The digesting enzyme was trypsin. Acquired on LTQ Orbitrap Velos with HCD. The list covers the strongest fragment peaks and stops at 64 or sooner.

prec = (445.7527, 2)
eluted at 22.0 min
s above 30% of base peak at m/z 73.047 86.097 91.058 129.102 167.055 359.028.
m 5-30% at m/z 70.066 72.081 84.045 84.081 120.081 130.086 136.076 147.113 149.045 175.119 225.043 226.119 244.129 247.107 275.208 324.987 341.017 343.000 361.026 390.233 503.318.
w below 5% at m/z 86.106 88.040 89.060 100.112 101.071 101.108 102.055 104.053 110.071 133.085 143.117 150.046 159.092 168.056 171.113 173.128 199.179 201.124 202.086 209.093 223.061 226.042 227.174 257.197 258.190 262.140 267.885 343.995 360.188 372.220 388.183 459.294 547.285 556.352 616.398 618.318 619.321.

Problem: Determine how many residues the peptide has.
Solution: Length: 7 residues.

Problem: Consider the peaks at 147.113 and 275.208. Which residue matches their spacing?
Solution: Delta = 128.095; match: lysine (K) (residue mass 128.095).

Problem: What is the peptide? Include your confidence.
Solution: [-17.0265]-QYLLDKK - 0.99

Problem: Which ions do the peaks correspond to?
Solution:
a(1): 84.045
imm K-NH3: 84.081
imm L/I: 86.097
imm D: 88.040
imm Q: 101.071
imm K: 101.108
y(1)-H2O: 129.102
y(1)-NH3: 130.086
imm Y: 136.076
y(1): 147.113
a(2): 247.107
y(2)-H2O: 257.197
y(2): 275.208
a(3): 360.188
y(3)-H2O: 372.220
b(3): 388.183
y(3): 390.233
y(4): 503.318
y(5): 616.398